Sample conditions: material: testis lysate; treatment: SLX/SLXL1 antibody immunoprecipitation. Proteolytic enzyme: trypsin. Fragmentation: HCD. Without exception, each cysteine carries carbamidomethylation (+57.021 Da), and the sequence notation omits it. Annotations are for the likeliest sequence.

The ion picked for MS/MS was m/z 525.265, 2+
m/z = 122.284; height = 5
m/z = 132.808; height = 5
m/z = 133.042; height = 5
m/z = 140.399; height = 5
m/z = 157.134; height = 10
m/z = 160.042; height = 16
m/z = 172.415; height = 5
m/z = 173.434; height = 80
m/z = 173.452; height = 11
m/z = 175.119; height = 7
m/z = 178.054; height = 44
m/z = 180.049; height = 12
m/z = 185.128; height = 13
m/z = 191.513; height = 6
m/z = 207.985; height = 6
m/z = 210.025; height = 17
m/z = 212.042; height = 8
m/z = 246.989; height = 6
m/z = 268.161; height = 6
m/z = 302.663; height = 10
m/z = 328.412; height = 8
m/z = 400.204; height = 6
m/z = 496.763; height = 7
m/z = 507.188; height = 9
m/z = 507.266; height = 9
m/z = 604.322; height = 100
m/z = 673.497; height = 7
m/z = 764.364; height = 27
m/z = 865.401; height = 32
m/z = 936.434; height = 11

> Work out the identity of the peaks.
133.04 imm. C(cam); 157.13 a2+; 175.12 y1+; 185.13 b2+; 302.66 y5++; 507.27 y4+; 604.32 y5+; 865.40 y7+; 936.43 y8+

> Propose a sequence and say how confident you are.
LATCPFNAR
Confidence in the match: secure, 99%

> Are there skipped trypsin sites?
There are none.

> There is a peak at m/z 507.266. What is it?
The signal at m/z 507.266 corresponds to y4+, namely the last 4 residues (FNAR), charge 1+.

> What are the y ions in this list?
y1, y4, y5, y7 and y8.